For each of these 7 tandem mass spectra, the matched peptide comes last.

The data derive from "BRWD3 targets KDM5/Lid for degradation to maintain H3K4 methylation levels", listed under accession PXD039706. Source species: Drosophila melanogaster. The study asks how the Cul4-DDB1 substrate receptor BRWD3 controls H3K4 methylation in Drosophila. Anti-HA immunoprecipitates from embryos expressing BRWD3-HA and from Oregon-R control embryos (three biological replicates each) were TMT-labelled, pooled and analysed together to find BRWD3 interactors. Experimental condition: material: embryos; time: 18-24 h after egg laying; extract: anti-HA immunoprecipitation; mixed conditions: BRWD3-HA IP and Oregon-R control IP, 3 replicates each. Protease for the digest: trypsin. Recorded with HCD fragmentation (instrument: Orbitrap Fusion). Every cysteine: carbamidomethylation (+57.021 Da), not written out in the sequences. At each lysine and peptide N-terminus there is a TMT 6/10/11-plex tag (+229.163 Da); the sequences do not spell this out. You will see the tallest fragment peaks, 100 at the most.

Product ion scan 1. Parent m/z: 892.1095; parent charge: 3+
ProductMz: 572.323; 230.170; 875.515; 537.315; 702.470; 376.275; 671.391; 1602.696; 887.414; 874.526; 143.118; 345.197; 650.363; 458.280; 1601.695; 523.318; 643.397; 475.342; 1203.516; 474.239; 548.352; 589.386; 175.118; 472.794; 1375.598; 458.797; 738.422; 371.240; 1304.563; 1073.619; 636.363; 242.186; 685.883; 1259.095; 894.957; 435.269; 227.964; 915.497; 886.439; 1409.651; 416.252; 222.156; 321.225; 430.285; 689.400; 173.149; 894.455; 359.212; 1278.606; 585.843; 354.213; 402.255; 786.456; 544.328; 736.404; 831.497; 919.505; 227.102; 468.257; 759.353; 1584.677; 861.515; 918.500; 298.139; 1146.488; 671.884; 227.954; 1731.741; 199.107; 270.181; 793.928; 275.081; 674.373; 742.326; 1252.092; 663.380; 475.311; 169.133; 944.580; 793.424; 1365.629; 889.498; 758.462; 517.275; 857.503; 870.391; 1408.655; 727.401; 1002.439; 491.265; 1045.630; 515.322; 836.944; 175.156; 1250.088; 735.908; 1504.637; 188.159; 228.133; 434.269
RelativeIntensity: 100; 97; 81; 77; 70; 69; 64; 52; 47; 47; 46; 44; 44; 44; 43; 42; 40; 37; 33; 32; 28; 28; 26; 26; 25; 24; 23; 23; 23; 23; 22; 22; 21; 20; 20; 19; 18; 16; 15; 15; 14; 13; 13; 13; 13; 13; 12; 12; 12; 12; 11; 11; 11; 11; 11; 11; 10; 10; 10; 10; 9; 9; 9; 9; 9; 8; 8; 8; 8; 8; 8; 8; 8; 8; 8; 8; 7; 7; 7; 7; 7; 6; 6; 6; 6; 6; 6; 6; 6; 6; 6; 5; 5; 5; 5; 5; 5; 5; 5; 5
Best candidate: EDKLEPEATGGSDQNCNPVR (0.99)
Elemental formula: C104[13C]8H182N30[15N]2O41S | Share of listed intensity explained: 40% | Source protein: Midkine and pleiotrophin 2, isoform D (miple2, M9PDI0) | Organism: Drosophila melanogaster | Neutral mass: 2673.307 Da | Order taken from the database: N15-N17, P18-V19
Peak labels:
175.118 y1
230.170 cleaved tag
298.139 int. PEA
354.213 y3-NH3
359.212 b1
371.240 y3
416.252 b3^2
468.257 y4-NH3
472.794 b4^2
474.239 b2
537.315 b5^2
585.843 b6^2
650.363 b7^2
685.883 b8^2
727.401 b9-H2O^2
736.404 b9^2
742.326 y6-NH3
759.353 y6
793.424 b11^2
793.928 b11^2 iso1
831.497 b3
836.944 b12^2
870.391 y7-NH3
886.439 prec-NH3^3
887.414 y7
894.455 b13^2
894.957 b13^2 iso1
944.580 b4
1002.439 y8
1045.630 a5
1073.619 b5
1146.488 y10
1203.516 y11
1304.563 y12
1375.598 y13
1504.637 y14
1584.677 y15-NH3
1601.695 y15
1602.696 y15 iso1

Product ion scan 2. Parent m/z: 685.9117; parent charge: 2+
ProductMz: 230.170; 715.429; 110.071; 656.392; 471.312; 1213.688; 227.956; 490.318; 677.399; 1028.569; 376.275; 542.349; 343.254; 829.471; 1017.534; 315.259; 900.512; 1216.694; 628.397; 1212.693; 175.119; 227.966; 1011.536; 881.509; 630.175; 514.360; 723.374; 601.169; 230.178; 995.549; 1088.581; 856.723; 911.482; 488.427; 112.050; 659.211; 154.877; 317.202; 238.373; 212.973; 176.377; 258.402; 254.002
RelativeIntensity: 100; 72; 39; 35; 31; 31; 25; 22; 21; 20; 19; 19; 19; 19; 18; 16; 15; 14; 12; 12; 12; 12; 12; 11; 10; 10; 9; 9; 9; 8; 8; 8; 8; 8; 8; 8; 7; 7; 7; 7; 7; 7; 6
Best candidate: LQANPQNK (0.99)
Elemental formula: C54[13C]8H105N15[15N]2O17 | Share of listed intensity explained: 61% | Source protein: Dolichyl-diphosphooligosaccharide--protein glycosyltransferase subunit DAD1 (Dad1, Q9VLM5) | Organism: Drosophila melanogaster | Neutral mass: 1369.809 Da | Order taken from the database: P5-Q6
Peak labels:
230.170 cleaved tag
315.259 a1
343.254 b1
376.275 y1
471.312 b2
490.318 y2
514.360 a3
542.349 b3
628.397 a4
656.392 b4
677.399 prec-NH3^2
715.429 y4
829.471 y5
881.509 b6
900.512 y6
995.549 b7
1011.536 y7-NH3
1028.569 y7

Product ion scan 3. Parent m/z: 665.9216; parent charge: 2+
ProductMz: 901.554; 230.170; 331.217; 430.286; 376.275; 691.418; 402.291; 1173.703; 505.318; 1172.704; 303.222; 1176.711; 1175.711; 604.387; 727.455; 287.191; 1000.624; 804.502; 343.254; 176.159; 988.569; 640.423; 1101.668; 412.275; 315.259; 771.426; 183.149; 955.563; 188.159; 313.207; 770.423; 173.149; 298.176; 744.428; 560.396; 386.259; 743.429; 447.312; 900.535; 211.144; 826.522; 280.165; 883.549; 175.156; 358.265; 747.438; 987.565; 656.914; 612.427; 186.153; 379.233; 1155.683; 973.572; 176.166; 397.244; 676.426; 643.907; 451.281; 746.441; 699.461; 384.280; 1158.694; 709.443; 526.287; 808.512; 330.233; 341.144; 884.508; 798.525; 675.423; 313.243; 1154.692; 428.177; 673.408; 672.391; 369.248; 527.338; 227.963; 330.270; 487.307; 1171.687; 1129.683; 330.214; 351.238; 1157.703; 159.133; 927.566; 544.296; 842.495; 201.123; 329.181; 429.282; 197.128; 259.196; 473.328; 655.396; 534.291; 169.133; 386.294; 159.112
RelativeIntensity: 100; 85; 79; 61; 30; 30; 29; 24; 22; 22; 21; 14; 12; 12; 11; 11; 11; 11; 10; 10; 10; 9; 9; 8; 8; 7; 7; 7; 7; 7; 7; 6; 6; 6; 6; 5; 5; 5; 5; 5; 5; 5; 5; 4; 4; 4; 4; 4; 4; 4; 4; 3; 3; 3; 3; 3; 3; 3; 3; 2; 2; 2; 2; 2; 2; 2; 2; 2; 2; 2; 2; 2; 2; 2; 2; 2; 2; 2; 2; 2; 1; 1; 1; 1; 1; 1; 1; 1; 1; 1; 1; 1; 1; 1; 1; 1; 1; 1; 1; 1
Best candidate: TVPLSVEK (0.99)
Elemental formula: C55[13C]8H109N11[15N]2O17 | Share of listed intensity explained: 68% | Source protein: Thioredoxin reductase 1, mitochondrial (Trxr1, P91938) | Organism: Drosophila melanogaster | Neutral mass: 1329.829 Da | Order taken from the database: none
Peak labels:
169.133 int. VP-CO
183.149 int. PL-CO
197.128 int. VP
201.123 int. LS
211.144 int. PL
230.170 cleaved tag
280.165 int. PLS-H2O
298.176 int. PLS
303.222 a1
331.217 b1
358.265 y1-H2O
376.275 y1
397.244 int. VPLS
402.291 a2
412.275 b2-H2O
430.286 b2
451.281 y6^2
487.307 y2-H2O
505.318 y2
526.287 int. PLSVE
527.338 b3
604.387 y3
612.427 a4
640.423 b4
656.914 prec-H2O^2
673.408 y4-H2O
691.418 y4
699.461 a5
709.443 b5-H2O
727.455 b5
798.525 a6
804.502 y5
808.512 b6-H2O
826.522 b6
883.549 y6-H2O
901.554 y6
927.566 a7
955.563 b7
1000.624 y7

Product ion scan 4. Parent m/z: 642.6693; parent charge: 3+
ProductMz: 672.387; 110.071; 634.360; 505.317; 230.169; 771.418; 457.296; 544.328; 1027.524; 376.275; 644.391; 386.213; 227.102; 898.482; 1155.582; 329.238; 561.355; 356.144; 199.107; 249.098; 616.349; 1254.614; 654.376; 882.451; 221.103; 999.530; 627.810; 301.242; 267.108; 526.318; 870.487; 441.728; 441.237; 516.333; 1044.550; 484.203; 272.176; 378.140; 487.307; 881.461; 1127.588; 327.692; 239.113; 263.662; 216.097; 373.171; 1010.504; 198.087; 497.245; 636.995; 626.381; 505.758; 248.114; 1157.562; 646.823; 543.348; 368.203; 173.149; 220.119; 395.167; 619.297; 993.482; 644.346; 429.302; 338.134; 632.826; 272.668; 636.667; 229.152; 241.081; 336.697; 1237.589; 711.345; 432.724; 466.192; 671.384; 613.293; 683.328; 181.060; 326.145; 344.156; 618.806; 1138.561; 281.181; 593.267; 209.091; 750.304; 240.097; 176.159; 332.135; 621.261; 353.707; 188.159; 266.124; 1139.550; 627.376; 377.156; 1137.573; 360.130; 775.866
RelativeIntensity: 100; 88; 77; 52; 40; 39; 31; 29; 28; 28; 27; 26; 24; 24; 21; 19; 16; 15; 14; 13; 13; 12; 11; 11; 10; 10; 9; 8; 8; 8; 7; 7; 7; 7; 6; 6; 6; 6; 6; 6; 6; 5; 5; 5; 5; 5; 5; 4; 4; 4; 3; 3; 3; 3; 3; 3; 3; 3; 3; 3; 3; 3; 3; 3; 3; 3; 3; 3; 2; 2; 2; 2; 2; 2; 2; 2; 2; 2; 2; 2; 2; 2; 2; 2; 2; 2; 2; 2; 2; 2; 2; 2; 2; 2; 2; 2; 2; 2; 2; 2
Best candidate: VQSQPEEQHEEK (0.99)
Elemental formula: C76[13C]8H134N20[15N]2O29 | Share of listed intensity explained: 88% | Source protein: dihydropyrimidinase (CRMP, Q8IPQ2) | Organism: Drosophila melanogaster | Neutral mass: 1924.986 Da | Order taken from the database: none
Peak labels:
110.071 imm H
198.087 int. QS-H2O
199.107 int. PE-CO
209.091 int. PE-H2O
216.097 int. QS
227.102 int. PE
230.169 cleaved tag
239.113 int. HE-CO
249.098 int. HE-H2O
266.124 int. QH
267.108 int. HE
301.242 a1
326.145 int. QSQ-H2O
329.238 b1
338.134 int. PEE-H2O
344.156 int. QSQ
356.144 int. PEE
376.275 y1
377.156 int. EQH-H2O
386.213 y4^2
395.167 int. EQH
429.302 a2
441.237 y5-H2O^2
441.728 y5-NH3^2
457.296 b2
484.203 int. QPEE
487.307 y2-H2O
505.317 y2
505.758 y6-H2O^2
516.333 a3
526.318 b3-H2O
544.328 b3
616.349 y3-H2O
618.806 y8-H2O^2
619.297 y8-NH3^2
621.261 int. PEEQH
627.810 y8^2
634.360 y3
636.667 prec-H2O^3
636.995 prec-NH3^3
644.391 a4
646.823 b9^2
654.376 b4-H2O
672.387 b4
683.328 y9-NH3^2
711.345 b10^2
750.304 int. PEEQHE
771.418 y4
775.866 b11^2
870.487 a6
881.461 b6-NH3
882.451 y5-NH3
898.482 b6
999.530 a7
1010.504 b7-NH3
1027.524 b7
1127.588 a8
1137.573 b8-H2O
1138.561 b8-NH3
1139.550 y7-H2O
1155.582 b8
1157.562 y7
1237.589 y8-NH3
1254.614 y8

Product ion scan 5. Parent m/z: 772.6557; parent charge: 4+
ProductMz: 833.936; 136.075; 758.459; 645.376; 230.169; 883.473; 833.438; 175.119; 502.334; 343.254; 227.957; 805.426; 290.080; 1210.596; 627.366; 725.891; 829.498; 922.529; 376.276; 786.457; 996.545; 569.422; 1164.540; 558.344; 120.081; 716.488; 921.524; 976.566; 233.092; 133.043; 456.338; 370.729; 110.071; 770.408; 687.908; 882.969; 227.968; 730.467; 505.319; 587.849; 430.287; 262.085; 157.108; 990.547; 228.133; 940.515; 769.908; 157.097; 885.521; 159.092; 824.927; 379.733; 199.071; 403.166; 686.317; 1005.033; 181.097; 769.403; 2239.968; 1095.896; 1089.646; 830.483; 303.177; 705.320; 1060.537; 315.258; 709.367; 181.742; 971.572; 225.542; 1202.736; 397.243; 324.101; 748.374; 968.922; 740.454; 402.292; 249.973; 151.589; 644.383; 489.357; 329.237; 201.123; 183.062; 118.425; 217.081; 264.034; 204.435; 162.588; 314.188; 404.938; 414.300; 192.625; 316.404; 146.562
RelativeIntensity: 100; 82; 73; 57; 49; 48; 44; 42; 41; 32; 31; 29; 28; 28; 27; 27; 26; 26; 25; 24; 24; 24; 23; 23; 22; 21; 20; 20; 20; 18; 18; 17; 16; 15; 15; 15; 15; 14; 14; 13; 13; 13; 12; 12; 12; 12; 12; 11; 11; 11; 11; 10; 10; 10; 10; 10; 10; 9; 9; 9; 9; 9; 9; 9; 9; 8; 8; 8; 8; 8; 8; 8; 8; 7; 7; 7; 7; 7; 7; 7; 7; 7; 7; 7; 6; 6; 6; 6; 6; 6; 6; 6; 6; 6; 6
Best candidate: SLQSLYCELVGASPSNRPNPADIITR (0.98)
Elemental formula: C130[13C]4H220N37[15N]O43S | Share of listed intensity explained: 41% | Source protein: N-terminal kinase-like protein (yata, Q9VAH7) | Organism: Drosophila melanogaster | Neutral mass: 3086.594 Da | Order taken from the database: S1-L2, C7-E8, G11-A12, P14-R17, P18-D22, I23-T25
Peak labels:
133.043 imm C(cam)
136.075 imm Y
157.108 y1-H2O
175.119 y1
228.133 int. VGA
230.169 cleaved tag
402.292 a2
403.166 int. CEL
430.287 b2
502.334 y4
558.344 b3
627.366 b4-H2O
645.376 b4
725.891 y13^2
730.467 a5
740.454 b5-H2O
758.459 b5
769.403 y14^2
769.908 y14^2 iso1
770.408 y14^2 iso2
824.927 y16-NH3^2
833.438 y16^2
882.969 y17^2
921.524 b6
996.545 y9
1210.596 b8

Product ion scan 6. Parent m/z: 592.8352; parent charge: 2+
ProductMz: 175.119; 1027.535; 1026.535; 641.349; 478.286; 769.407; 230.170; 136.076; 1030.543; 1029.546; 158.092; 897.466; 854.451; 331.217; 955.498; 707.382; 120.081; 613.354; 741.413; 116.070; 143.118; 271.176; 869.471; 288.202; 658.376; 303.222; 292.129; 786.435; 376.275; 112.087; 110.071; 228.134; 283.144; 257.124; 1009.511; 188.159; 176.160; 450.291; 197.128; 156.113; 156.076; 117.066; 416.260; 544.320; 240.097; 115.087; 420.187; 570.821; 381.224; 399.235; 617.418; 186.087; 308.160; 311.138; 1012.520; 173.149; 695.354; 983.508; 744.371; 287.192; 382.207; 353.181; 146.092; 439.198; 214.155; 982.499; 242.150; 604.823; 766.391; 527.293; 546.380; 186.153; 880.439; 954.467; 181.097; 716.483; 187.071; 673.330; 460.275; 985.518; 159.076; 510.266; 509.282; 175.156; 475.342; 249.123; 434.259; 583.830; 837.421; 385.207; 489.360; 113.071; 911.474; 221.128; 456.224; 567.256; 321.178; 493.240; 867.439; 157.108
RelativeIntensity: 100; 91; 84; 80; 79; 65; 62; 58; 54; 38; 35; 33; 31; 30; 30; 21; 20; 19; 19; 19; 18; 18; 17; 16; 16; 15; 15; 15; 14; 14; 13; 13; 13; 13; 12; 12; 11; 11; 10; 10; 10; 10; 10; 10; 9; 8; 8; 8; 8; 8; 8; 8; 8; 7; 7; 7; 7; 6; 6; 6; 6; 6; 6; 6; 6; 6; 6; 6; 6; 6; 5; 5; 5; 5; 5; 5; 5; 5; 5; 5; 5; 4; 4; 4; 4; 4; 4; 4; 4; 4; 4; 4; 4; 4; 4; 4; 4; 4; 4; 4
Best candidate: TFYQQLR (0.99)
Elemental formula: C52[13C]4H86N13[15N]O14 | Share of listed intensity explained: 55% | Source protein: Eukaryotic translation initiation factor 3 subunit C (eIF3c, A1ZAX1) | Organism: Drosophila melanogaster | Neutral mass: 1183.656 Da | Order taken from the database: none
Peak labels:
112.087 imm R-NH3
120.081 imm F
136.076 imm Y
157.108 y1-H2O
158.092 y1-NH3
175.119 y1
214.155 int. QL-CO
230.170 cleaved tag
242.150 int. QL
257.124 int. QQ
271.176 y2-NH3
283.144 int. FY-CO
288.202 y2
292.129 int. YQ
303.222 a1
311.138 int. FY
331.217 b1
399.235 y3-NH3
416.260 y3
420.187 int. YQQ
439.198 int. FYQ
450.291 a2
460.275 b2-H2O
478.286 b2
527.293 y4-NH3
544.320 y4
567.256 int. FYQQ
583.830 prec-H2O^2
613.354 a3
641.349 b3
707.382 y5
741.413 a4
769.407 b4
837.421 y6-NH3
854.451 y6
869.471 a5
880.439 b5-NH3
897.466 b5

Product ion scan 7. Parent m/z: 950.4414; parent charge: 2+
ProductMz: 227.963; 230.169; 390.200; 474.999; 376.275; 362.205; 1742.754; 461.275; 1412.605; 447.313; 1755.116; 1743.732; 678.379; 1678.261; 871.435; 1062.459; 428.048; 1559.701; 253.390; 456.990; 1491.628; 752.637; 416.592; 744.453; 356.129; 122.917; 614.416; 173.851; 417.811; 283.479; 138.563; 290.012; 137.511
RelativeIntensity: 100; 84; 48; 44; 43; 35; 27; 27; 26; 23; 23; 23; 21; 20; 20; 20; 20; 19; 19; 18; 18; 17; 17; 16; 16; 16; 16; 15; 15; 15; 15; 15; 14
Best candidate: CVGGCGNQCCAAK (0.90)
Elemental formula: C68[13C]8H128N22[15N]2O24S4 | Share of listed intensity explained: 35% | Neutral mass: 1898.868 Da | Order taken from the database: V2-Q8, C10-A11
Peak labels:
230.169 cleaved tag
362.205 a1
376.275 y1
390.200 b1
447.313 y2
461.275 a2
678.379 y4
1062.459 b8